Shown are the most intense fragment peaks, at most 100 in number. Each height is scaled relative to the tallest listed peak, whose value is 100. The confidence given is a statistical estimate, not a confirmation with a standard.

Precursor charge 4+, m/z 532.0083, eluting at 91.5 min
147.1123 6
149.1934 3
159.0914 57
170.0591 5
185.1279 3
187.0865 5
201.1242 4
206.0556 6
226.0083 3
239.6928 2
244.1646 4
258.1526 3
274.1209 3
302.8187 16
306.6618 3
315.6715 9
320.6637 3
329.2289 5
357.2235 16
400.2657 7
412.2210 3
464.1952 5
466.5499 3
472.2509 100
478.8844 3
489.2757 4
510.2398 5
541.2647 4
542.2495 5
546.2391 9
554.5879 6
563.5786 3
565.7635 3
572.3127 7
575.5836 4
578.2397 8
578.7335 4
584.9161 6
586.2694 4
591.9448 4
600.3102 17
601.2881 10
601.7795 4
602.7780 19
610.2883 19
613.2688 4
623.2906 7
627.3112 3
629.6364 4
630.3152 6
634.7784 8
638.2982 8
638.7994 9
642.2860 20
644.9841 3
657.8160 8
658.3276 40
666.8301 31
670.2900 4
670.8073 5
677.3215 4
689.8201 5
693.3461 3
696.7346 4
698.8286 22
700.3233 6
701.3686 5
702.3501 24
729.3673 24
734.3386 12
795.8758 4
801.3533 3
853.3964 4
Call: not identified

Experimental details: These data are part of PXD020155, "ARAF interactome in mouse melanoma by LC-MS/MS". The sample is from Mus musculus. Sample details: strain: NRAS-mutated mouse melanoma cells; material: cultured melanoma cells; medium: HAM F-12 with 10% fetal bovine serum; extract: anti-ARAF immunoprecipitation, on-bead tryptic digest. Protease for the digest: trypsin. Fragmentation: HCD; instrument: Q Exactive HF-X.